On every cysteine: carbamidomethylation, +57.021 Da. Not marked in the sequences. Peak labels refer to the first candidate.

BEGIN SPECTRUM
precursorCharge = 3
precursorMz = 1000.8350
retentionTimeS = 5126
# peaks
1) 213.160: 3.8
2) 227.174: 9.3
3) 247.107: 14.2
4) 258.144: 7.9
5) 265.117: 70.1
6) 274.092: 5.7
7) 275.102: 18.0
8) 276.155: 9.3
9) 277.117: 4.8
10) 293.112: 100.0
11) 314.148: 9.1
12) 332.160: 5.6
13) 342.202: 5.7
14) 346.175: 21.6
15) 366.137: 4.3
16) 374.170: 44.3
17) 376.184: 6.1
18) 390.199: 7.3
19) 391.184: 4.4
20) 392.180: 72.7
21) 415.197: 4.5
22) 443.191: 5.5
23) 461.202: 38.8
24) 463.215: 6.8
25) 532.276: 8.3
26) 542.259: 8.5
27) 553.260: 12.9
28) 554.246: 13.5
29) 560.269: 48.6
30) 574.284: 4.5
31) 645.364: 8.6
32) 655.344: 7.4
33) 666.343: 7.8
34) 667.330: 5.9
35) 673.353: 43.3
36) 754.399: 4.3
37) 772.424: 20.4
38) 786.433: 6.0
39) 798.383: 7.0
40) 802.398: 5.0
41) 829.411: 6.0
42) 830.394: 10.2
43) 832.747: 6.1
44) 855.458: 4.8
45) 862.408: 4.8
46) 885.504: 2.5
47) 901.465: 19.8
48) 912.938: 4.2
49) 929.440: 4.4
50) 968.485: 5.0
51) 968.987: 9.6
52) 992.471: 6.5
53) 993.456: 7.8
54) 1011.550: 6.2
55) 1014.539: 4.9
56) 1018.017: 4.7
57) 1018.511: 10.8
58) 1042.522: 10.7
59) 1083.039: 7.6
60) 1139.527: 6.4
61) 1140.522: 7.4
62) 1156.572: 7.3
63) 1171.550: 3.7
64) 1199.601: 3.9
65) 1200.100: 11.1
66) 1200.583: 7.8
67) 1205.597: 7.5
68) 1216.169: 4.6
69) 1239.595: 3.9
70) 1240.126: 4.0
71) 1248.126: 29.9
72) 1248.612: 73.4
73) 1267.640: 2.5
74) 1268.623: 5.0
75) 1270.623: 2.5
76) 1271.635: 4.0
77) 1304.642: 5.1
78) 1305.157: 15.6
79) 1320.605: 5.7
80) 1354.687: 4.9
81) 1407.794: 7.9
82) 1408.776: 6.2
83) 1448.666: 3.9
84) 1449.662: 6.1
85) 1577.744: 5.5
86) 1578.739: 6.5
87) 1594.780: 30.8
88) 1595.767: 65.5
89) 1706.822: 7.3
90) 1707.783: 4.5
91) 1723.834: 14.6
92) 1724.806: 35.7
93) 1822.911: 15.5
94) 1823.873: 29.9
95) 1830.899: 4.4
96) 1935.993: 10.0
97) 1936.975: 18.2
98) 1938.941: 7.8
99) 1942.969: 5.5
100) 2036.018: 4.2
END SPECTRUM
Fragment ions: 276.16 y(2) +EK, 391.18 y(3) +N[Deamidated], 554.25 y(4) +Y, 667.33 y(5) +I, 830.39 y(6) +Y, 993.46 y(7) +Y, 1140.52 y(8) +F, 1268.62 y(9) +K, 1595.77 y(12) +PTE, 798.38 y(12)++, 1724.81 y(13) +E, 1823.87 y(14) +V, 1936.98 y(15) +I, 968.99 y(15)++, 2036.02 y(16) +V, 1018.51 y(16)++, 1083.04 y(17)++ +E, 1156.57 y(18)++ +F, 1200.10 y(19)++ +S, 1248.61 y(20)++ +P, 1305.16 y(21)++ +L, 1354.69 y(22)++ +V, 293.11 b(2) +EY, 392.18 b(3) +V, 258.14 y(2)-H2O, 1577.74 y(12)-H2O, 1578.74 y(12)-NH3, 1706.82 y(13)-H2O, 1707.78 y(13)-NH3, 1239.60 y(20)-H2O++, 275.10 b(2)-H2O, 374.17 b(3)-H2O, 265.12 a(2), 213.16 internal VL, 277.12 internal FE, 314.15 internal PSF-H2O, 332.16 internal PSF, 342.20 internal EVI, 376.18 internal FEV, 461.20 internal PSFE, 560.27 internal PSFEV, 673.35 internal PSFEVI
Suggested sequence: EYVLPSFEVIVEPTEKFYYIYN[Deamidated]EK
Chance of being right: 90%
PTMs: deamidation on N22; Formula: C145H206N26O43; Theoretical neutral mass: 2999.4732 Da; From protein: Complement C3 (C3, P01024); Location: 226-249; Taxon: Homo sapiens; Neutral mass: 2999.483 Da

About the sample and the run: Sample: Homo sapiens. Sample details: material: depleted plasma; treatment: adalimumab; clinical group: axial spondyloarthritis, responder. Cleaved with trypsin. Instrument of acquisition: Q Exactive HF.